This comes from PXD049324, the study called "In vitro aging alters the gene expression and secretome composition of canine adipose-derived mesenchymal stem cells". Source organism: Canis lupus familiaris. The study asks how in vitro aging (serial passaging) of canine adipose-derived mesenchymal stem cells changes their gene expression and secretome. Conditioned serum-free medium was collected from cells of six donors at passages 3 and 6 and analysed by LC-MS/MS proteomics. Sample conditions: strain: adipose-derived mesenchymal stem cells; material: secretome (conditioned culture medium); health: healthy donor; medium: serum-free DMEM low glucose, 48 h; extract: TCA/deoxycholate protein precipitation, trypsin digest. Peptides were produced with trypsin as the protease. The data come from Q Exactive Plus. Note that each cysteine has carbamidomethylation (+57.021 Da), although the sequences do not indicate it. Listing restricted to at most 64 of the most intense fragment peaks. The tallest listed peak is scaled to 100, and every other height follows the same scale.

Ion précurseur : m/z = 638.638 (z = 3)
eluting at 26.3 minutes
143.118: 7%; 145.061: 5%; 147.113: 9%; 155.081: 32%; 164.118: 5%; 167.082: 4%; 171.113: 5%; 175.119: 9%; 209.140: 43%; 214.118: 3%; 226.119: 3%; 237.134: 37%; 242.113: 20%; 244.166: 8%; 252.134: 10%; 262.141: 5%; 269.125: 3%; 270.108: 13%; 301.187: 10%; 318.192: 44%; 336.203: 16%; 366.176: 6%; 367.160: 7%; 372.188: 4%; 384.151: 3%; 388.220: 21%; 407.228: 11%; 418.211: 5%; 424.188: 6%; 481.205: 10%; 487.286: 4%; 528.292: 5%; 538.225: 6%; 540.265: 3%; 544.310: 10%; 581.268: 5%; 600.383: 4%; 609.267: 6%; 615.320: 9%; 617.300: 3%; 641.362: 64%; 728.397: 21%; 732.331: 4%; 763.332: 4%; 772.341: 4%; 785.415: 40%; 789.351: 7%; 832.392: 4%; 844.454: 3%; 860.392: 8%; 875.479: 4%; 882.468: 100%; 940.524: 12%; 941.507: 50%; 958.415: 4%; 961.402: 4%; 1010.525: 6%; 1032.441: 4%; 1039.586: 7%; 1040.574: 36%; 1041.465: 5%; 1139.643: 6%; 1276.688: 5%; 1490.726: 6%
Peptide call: DGPPGPPGNN(+0.98)GAPGSPGVSGPK, probability 95%
Modified residues: deamidation on N10
Monoisotopic mass: 1912.8915 Da
Share of listed intensity explained: 52%
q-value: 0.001
Protein's organism: Canis lupus
Neutral mass: 1912.892 Da
Residues the ladder does not order: D1-P3, P6-N9
Ion assignments: 145.061 a2 | 147.113 y1 | 155.081 int. GP | 226.119 int. GAP | 242.113 a3 | 244.166 y2 | 252.134 int. GPP | 269.125 int. PGN | 270.108 b3 | 301.187 y3 | 366.176 int. PPGN | 367.160 b4 | 384.151 int. PGNN(+0.98) | 388.220 y4 | 481.205 int. PPGNN(+0.98) | 487.286 y5 | 538.225 int. PPGNN(+0.98)G | 544.310 y6 | 641.362 y7 | 728.397 y8 | 785.415 y9 | 789.351 b9 | 882.468 y10 | 961.402 b11 | 1010.525 y12 | 1032.441 b12 | 1490.726 y17